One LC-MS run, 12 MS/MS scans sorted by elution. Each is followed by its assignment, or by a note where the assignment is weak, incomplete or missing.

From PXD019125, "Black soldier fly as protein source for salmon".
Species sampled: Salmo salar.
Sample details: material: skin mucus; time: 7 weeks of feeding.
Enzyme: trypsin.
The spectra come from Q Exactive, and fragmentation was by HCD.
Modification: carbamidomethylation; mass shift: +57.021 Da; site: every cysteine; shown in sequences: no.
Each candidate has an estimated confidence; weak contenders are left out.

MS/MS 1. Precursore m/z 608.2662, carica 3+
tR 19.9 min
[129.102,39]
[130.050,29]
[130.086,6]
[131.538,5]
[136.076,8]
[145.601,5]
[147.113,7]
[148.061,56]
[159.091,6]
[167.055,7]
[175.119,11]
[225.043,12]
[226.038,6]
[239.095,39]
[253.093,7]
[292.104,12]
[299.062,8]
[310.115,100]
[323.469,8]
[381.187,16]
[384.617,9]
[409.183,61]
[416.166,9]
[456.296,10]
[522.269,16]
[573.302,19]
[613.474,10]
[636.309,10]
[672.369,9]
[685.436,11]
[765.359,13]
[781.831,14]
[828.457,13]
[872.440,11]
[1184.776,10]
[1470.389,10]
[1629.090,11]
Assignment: DGHVINESTQNHDDLE, probability 0.90
Elemental formula: C73H111N23O32; Protein match: Vimentin (VIME, B5X4G3)
Peaks accounted for:
[129.102,39] = unknown
[130.050,29] = y1-H2O
[130.086,6] = unknown
[131.538,5] = unknown
[136.076,8] = unknown
[145.601,5] = unknown
[147.113,7] = unknown
[148.061,56] = y1
[159.091,6] = unknown
[167.055,7] = unknown
[175.119,11] = unknown
[225.043,12] = unknown
[226.038,6] = unknown
[239.095,39] = unknown
[253.093,7] = int(HD)
[292.104,12] = b3-H2O
[299.062,8] = unknown
[310.115,100] = b3
[323.469,8] = unknown
[381.187,16] = a4
[384.617,9] = unknown
[409.183,61] = b4
[416.166,9] = unknown
[456.296,10] = unknown
[522.269,16] = b5
[573.302,19] = unknown
[613.474,10] = unknown
[636.309,10] = b6
[672.369,9] = unknown
[685.436,11] = unknown
[765.359,13] = b7
[781.831,14] = b14++
[828.457,13] = unknown
[872.440,11] = unknown
[1184.776,10] = unknown
[1470.389,10] = unknown
[1629.090,11] = unknown

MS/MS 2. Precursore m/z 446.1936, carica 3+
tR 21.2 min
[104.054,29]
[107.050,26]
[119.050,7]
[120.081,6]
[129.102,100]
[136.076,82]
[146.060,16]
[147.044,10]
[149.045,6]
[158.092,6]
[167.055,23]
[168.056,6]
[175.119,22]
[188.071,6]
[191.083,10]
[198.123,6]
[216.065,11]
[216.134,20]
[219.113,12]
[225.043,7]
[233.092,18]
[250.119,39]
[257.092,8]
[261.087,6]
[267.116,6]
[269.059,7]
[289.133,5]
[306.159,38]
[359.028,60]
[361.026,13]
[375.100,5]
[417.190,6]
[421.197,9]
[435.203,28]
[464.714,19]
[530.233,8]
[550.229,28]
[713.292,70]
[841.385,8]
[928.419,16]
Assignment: NYMSKYDEMR, probability 0.99
Elemental formula: C56H85N15O19S2; Protein match: Mannose-specific lectin (LOC106597230, A0A1S3QW80)
Peaks accounted for:
[104.054,29] = Imm-M
[107.050,26] = unknown
[119.050,7] = unknown
[120.081,6] = unknown
[129.102,100] = unknown
[136.076,82] = Imm-Y
[146.060,16] = unknown
[147.044,10] = unknown
[149.045,6] = unknown
[158.092,6] = y1-NH3
[167.055,23] = unknown
[168.056,6] = unknown
[175.119,22] = y1
[188.071,6] = unknown
[191.083,10] = unknown
[198.123,6] = int(SK-H2O)
[216.065,11] = unknown
[216.134,20] = int(SK)
[219.113,12] = unknown
[225.043,7] = unknown
[233.092,18] = unknown
[250.119,39] = a2
[257.092,8] = unknown
[261.087,6] = b2-NH3
[267.116,6] = unknown
[269.059,7] = unknown
[289.133,5] = y2-NH3
[306.159,38] = y2
[359.028,60] = unknown
[361.026,13] = unknown
[375.100,5] = unknown
[417.190,6] = y3-H2O
[421.197,9] = y6++
[435.203,28] = y3
[464.714,19] = y7++
[530.233,8] = y8++
[550.229,28] = y4
[713.292,70] = y5
[841.385,8] = y6
[928.419,16] = y7

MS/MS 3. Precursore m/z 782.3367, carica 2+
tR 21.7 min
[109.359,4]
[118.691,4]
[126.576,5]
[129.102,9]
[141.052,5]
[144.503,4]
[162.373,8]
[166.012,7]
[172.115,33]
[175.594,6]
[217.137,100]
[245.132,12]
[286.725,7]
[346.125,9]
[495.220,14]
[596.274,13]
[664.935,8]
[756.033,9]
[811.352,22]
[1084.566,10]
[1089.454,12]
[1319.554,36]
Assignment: MITEDYSQTCSTK, probability 0.90
Elemental formula: C63H102N16O26S2
Peaks accounted for:
[109.359,4] = unknown
[118.691,4] = unknown
[126.576,5] = unknown
[129.102,9] = y1-H2O
[141.052,5] = unknown
[144.503,4] = unknown
[162.373,8] = unknown
[166.012,7] = unknown
[172.115,33] = unknown
[175.594,6] = unknown
[217.137,100] = a2
[245.132,12] = b2
[286.725,7] = unknown
[346.125,9] = int(TED)
[495.220,14] = y4
[596.274,13] = y5
[664.935,8] = unknown
[756.033,9] = unknown
[811.352,22] = y7
[1084.566,10] = unknown
[1089.454,12] = y9
[1319.554,36] = y11

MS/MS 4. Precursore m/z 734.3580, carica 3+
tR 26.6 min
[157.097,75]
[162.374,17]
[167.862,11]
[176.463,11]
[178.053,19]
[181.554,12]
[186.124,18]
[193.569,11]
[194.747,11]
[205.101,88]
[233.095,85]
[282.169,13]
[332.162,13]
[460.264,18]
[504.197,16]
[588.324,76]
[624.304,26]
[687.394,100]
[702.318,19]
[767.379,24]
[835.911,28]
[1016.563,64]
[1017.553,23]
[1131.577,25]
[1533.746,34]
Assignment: TMVAQHGMVDDGSGKVQVWR, probability 0.90
Elemental formula: C93H149N29O29S2; Protein match: Gelsolin (LOC106584171, A0A1S3PAL0)
Peaks accounted for:
[157.097,75] = unknown
[162.374,17] = unknown
[167.862,11] = unknown
[176.463,11] = unknown
[178.053,19] = unknown
[181.554,12] = unknown
[186.124,18] = int(GK)
[193.569,11] = unknown
[194.747,11] = unknown
[205.101,88] = a2
[233.095,85] = b2
[282.169,13] = unknown
[332.162,13] = b3
[460.264,18] = y3
[504.197,16] = unknown
[588.324,76] = y4
[624.304,26] = unknown
[687.394,100] = y5
[702.318,19] = unknown
[767.379,24] = y14++
[835.911,28] = y15++
[1016.563,64] = y9
[1017.553,23] = unknown
[1131.577,25] = y10
[1533.746,34] = y14

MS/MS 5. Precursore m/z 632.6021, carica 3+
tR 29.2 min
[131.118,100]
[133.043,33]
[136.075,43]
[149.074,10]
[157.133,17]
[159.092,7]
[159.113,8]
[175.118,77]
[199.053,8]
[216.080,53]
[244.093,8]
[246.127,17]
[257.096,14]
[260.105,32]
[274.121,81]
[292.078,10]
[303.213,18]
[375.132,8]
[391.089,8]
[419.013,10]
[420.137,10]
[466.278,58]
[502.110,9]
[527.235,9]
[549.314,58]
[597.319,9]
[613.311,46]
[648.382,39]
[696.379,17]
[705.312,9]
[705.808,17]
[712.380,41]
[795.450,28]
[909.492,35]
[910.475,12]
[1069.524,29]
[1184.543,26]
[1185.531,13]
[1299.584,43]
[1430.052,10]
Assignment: LCMQDDCNFVM[Oxidation]YKR, probability 0.80; else LCM[Oxidation]QDDCNFVMYKR, probability 0.10
The site of the modification is ambiguous.
Protein match: Mannose-specific lectin (LOC106597230, A0A1S3QW80)
Peaks accounted for for the first candidate:
[131.118,100] = unknown
[133.043,33] = Imm-C(cam)
[136.075,43] = Imm-Y
[149.074,10] = unknown
[157.133,17] = unknown
[159.092,7] = unknown
[159.113,8] = unknown
[175.118,77] = y1
[199.053,8] = unknown
[216.080,53] = unknown
[244.093,8] = unknown
[246.127,17] = a2
[257.096,14] = unknown
[260.105,32] = unknown
[274.121,81] = b2
[292.078,10] = unknown
[303.213,18] = y2
[375.132,8] = int(MQD)
[391.089,8] = int(DDC)
[419.013,10] = unknown
[420.137,10] = int(CMQ)
[466.278,58] = y3
[502.110,9] = unknown
[527.235,9] = unknown
[549.314,58] = y4-CH4SO
[597.319,9] = unknown
[613.311,46] = y4
[648.382,39] = y5-CH4SO
[696.379,17] = unknown
[705.312,9] = unknown
[705.808,17] = unknown
[712.380,41] = y5
[795.450,28] = y6-CH4SO
[909.492,35] = y7-CH4SO
[910.475,12] = unknown
[1069.524,29] = y8-CH4SO
[1184.543,26] = y9-CH4SO
[1185.531,13] = unknown
[1299.584,43] = y10-CH4SO
[1430.052,10] = unknown

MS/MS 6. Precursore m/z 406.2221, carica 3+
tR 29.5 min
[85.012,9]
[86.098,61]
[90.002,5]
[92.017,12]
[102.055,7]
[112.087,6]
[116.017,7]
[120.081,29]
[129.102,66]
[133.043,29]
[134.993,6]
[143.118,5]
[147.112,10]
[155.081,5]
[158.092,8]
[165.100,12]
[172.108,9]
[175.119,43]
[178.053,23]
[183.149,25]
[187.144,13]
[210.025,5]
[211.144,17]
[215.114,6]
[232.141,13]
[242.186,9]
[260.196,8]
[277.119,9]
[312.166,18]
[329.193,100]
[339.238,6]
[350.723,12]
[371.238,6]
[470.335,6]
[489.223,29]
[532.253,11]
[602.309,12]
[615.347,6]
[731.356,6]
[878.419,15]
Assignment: PLKFELCPGR, probability 0.99
Elemental formula: C55H89N15O14S
Peaks accounted for:
[85.012,9] = unknown
[86.098,61] = Imm-L/I
[90.002,5] = unknown
[92.017,12] = unknown
[102.055,7] = Imm-E
[112.087,6] = Imm-R-NH3
[116.017,7] = unknown
[120.081,29] = Imm-F
[129.102,66] = unknown
[133.043,29] = Imm-C(cam)
[134.993,6] = unknown
[143.118,5] = unknown
[147.112,10] = unknown
[155.081,5] = int(PG)
[158.092,8] = y1-NH3
[165.100,12] = y3++
[172.108,9] = unknown
[175.119,43] = y1
[178.053,23] = unknown
[183.149,25] = a2
[187.144,13] = unknown
[210.025,5] = unknown
[211.144,17] = b2
[215.114,6] = y2-NH3
[232.141,13] = y2
[242.186,9] = int(LK)
[260.196,8] = unknown
[277.119,9] = int(FE)
[312.166,18] = y3-NH3
[329.193,100] = y3
[339.238,6] = b3
[350.723,12] = unknown
[371.238,6] = unknown
[470.335,6] = unknown
[489.223,29] = y4
[532.253,11] = unknown
[602.309,12] = y5
[615.347,6] = b5
[731.356,6] = y6
[878.419,15] = y7

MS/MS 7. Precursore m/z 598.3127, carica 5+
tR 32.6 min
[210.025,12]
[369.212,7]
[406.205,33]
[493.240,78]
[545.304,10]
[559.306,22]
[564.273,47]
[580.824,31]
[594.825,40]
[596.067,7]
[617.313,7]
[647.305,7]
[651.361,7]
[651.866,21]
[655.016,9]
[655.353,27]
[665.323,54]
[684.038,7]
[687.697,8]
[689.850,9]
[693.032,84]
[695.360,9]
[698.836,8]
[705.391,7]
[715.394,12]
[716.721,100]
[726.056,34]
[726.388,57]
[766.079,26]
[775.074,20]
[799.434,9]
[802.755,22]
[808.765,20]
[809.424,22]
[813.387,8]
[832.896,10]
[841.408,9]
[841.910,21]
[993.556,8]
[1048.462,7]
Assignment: HRGGRPLNTGAALQYVRDNVFTASSGSR, probability 0.90
Elemental formula: C126H203N45O40
Peaks accounted for:
[210.025,12] = unknown
[369.212,7] = unknown
[406.205,33] = y4
[493.240,78] = y5
[545.304,10] = unknown
[559.306,22] = b11++
[564.273,47] = y6
[580.824,31] = unknown
[594.825,40] = b12++
[596.067,7] = unknown
[617.313,7] = unknown
[647.305,7] = y7-H2O
[651.361,7] = b13++
[651.866,21] = unknown
[655.016,9] = b18+++
[655.353,27] = unknown
[665.323,54] = y7
[684.038,7] = unknown
[687.697,8] = unknown
[689.850,9] = y13-NH3++
[693.032,84] = b19+++
[695.360,9] = unknown
[698.836,8] = unknown
[705.391,7] = unknown
[715.394,12] = b14++
[716.721,100] = unknown
[726.056,34] = b20+++
[726.388,57] = b20+++ 13C
[766.079,26] = unknown
[775.074,20] = b21+++
[799.434,9] = unknown
[802.755,22] = unknown
[808.765,20] = b22+++
[809.424,22] = unknown
[813.387,8] = unknown
[832.896,10] = unknown
[841.408,9] = unknown
[841.910,21] = unknown
[993.556,8] = unknown
[1048.462,7] = unknown

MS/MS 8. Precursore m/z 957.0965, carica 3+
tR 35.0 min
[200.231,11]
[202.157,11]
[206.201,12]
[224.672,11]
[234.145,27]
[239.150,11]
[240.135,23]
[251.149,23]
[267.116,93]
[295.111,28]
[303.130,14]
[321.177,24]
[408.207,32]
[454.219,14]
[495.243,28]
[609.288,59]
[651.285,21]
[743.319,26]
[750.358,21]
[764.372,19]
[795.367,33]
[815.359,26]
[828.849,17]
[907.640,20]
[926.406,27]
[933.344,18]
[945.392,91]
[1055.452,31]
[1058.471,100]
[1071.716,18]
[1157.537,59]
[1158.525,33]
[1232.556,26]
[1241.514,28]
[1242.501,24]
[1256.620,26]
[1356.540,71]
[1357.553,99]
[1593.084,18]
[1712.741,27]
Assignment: MYLHNDGNLVVEKDGEEMWNSSSSK, probability 0.99
Elemental formula: C121H185N33O44S2; Protein match: Mannose-specific lectin (LOC106597230, A0A1S3QW80)
Peaks accounted for:
[200.231,11] = unknown
[202.157,11] = unknown
[206.201,12] = unknown
[224.672,11] = unknown
[234.145,27] = y2
[239.150,11] = unknown
[240.135,23] = unknown
[251.149,23] = int(LH)
[267.116,93] = a2
[295.111,28] = b2
[303.130,14] = unknown
[321.177,24] = y3
[408.207,32] = y4
[454.219,14] = unknown
[495.243,28] = y5
[609.288,59] = y6
[651.285,21] = unknown
[743.319,26] = unknown
[750.358,21] = unknown
[764.372,19] = unknown
[795.367,33] = y7
[815.359,26] = unknown
[828.849,17] = unknown
[907.640,20] = unknown
[926.406,27] = y8
[933.344,18] = unknown
[945.392,91] = b8
[1055.452,31] = y9
[1058.471,100] = b9
[1071.716,18] = unknown
[1157.537,59] = b10
[1158.525,33] = unknown
[1232.556,26] = unknown
[1241.514,28] = y11
[1242.501,24] = unknown
[1256.620,26] = b11
[1356.540,71] = y12
[1357.553,99] = y12 13C
[1593.084,18] = unknown
[1712.741,27] = y15

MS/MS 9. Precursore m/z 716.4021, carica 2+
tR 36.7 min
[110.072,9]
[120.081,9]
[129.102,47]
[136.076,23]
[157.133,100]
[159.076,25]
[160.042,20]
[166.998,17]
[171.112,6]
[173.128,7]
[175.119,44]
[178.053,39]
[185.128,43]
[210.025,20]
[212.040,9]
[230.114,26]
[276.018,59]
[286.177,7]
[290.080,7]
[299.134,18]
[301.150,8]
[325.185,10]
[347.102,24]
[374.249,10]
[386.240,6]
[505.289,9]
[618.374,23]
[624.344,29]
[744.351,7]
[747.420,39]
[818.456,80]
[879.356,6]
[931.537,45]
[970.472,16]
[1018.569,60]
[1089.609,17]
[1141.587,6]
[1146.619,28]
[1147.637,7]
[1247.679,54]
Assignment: AITGASLAEIMAKR, probability 0.99
Elemental formula: C61H110N18O19S; Protein match: Large ribosomal subunit protein eL24 (LOC106581959, A0A1S3NX88)
Peaks accounted for:
[110.072,9] = unknown
[120.081,9] = unknown
[129.102,47] = unknown
[136.076,23] = unknown
[157.133,100] = a2
[159.076,25] = int(TG)
[160.042,20] = unknown
[166.998,17] = unknown
[171.112,6] = unknown
[173.128,7] = unknown
[175.119,44] = y1
[178.053,39] = unknown
[185.128,43] = b2
[210.025,20] = unknown
[212.040,9] = unknown
[230.114,26] = int(TGA)
[276.018,59] = unknown
[286.177,7] = b3
[290.080,7] = unknown
[299.134,18] = unknown
[301.150,8] = unknown
[325.185,10] = b4-H2O
[347.102,24] = unknown
[374.249,10] = y3
[386.240,6] = unknown
[505.289,9] = y4
[618.374,23] = y5
[624.344,29] = y12++
[744.351,7] = unknown
[747.420,39] = y6
[818.456,80] = y7
[879.356,6] = unknown
[931.537,45] = y8
[970.472,16] = unknown
[1018.569,60] = y9
[1089.609,17] = y10
[1141.587,6] = unknown
[1146.619,28] = y11
[1147.637,7] = unknown
[1247.679,54] = y12

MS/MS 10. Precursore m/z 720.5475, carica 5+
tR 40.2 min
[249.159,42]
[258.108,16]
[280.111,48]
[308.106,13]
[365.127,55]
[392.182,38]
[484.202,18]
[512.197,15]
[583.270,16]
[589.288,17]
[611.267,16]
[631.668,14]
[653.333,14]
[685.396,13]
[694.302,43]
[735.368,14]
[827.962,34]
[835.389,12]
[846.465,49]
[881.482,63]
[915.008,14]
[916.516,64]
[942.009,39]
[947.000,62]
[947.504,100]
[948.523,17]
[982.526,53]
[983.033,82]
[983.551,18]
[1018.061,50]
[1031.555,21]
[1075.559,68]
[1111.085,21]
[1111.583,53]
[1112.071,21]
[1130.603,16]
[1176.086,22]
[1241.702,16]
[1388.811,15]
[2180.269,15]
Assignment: CFGFVTYSSAEEADAAMAARPHVVDGTNVELKR, probability 0.90
Elemental formula: C155H240N44O51S2
Peaks accounted for:
[249.159,42] = unknown
[258.108,16] = int(ADA)
[280.111,48] = a2
[308.106,13] = b2
[365.127,55] = b3
[392.182,38] = unknown
[484.202,18] = a4
[512.197,15] = b4
[583.270,16] = a5
[589.288,17] = unknown
[611.267,16] = b5
[631.668,14] = y17+++
[653.333,14] = unknown
[685.396,13] = unknown
[694.302,43] = b6-H2O
[735.368,14] = unknown
[827.962,34] = unknown
[835.389,12] = unknown
[846.465,49] = unknown
[881.482,63] = y16++
[915.008,14] = unknown
[916.516,64] = y8
[942.009,39] = unknown
[947.000,62] = y17++
[947.504,100] = y17++ 13C
[948.523,17] = unknown
[982.526,53] = y18++
[983.033,82] = y18++ 13C
[983.551,18] = unknown
[1018.061,50] = y19++
[1031.555,21] = y9
[1075.559,68] = y20++
[1111.085,21] = y21++
[1111.583,53] = y21++ 13C
[1112.071,21] = unknown
[1130.603,16] = y10
[1176.086,22] = unknown
[1241.702,16] = unknown
[1388.811,15] = unknown
[2180.269,15] = unknown

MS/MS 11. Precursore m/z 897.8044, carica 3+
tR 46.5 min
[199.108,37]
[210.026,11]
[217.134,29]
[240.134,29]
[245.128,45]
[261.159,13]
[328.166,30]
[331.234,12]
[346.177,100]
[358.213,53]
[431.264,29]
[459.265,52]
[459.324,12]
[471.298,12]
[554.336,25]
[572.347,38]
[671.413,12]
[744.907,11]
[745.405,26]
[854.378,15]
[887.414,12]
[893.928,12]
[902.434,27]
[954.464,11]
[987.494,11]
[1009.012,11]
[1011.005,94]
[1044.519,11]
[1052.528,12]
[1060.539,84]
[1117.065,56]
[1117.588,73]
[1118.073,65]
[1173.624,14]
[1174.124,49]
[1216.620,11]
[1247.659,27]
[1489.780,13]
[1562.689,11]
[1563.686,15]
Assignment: TPFLLVGTQMDLRDDSNTVEKLAK, probability 0.90
Elemental formula: C117H195N31O39S; Protein match: Cell division control protein 42 homolog (LOC106588426, A0A1S3PYV5)
Peaks accounted for:
[199.108,37] = b2
[210.026,11] = unknown
[217.134,29] = int(PF-CO)
[240.134,29] = unknown
[245.128,45] = int(PF)
[261.159,13] = int(FL)
[328.166,30] = b3-H2O
[331.234,12] = y3
[346.177,100] = b3
[358.213,53] = int(PFL)
[431.264,29] = a4
[459.265,52] = b4
[459.324,12] = y4
[471.298,12] = int(PFLL)
[554.336,25] = b5-H2O
[572.347,38] = b5
[671.413,12] = b6
[744.907,11] = y13++
[745.405,26] = unknown
[854.378,15] = unknown
[887.414,12] = unknown
[893.928,12] = unknown
[902.434,27] = unknown
[954.464,11] = unknown
[987.494,11] = unknown
[1009.012,11] = unknown
[1011.005,94] = y18++
[1044.519,11] = unknown
[1052.528,12] = b19++
[1060.539,84] = y19++
[1117.065,56] = unknown
[1117.588,73] = unknown
[1118.073,65] = unknown
[1173.624,14] = y21++
[1174.124,49] = unknown
[1216.620,11] = unknown
[1247.659,27] = unknown
[1489.780,13] = unknown
[1562.689,11] = unknown
[1563.686,15] = unknown

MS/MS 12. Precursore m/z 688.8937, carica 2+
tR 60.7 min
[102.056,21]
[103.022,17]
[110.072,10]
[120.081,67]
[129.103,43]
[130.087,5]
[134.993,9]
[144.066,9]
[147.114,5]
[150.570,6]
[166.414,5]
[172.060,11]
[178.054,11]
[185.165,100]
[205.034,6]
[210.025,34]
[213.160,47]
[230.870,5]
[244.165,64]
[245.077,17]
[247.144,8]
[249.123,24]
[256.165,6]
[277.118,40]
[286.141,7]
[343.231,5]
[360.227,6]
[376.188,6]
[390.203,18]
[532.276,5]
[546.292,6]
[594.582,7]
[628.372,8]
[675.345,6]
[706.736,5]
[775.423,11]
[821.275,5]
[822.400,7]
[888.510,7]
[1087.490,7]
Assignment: IVFELFADVVPK, probability 0.99
Elemental formula: C68H105N13O17; Protein match: Peptidyl-prolyl cis-trans isomerase D (ppid, B5DG44)
Peaks accounted for:
[102.056,21] = Imm-E
[103.022,17] = unknown
[110.072,10] = unknown
[120.081,67] = Imm-F
[129.103,43] = y1-H2O
[130.087,5] = y1-NH3
[134.993,9] = unknown
[144.066,9] = unknown
[147.114,5] = y1
[150.570,6] = unknown
[166.414,5] = unknown
[172.060,11] = unknown
[178.054,11] = unknown
[185.165,100] = a2
[205.034,6] = unknown
[210.025,34] = unknown
[213.160,47] = b2
[230.870,5] = unknown
[244.165,64] = y2
[245.077,17] = unknown
[247.144,8] = int(VF)
[249.123,24] = int(FE-CO)
[256.165,6] = unknown
[277.118,40] = int(FE)
[286.141,7] = int(ADV)
[343.231,5] = y3
[360.227,6] = b3
[376.188,6] = int(VFE)
[390.203,18] = int(FEL)
[532.276,5] = unknown
[546.292,6] = unknown
[594.582,7] = unknown
[628.372,8] = y6
[675.345,6] = unknown
[706.736,5] = unknown
[775.423,11] = y7
[821.275,5] = unknown
[822.400,7] = unknown
[888.510,7] = y8
[1087.490,7] = unknown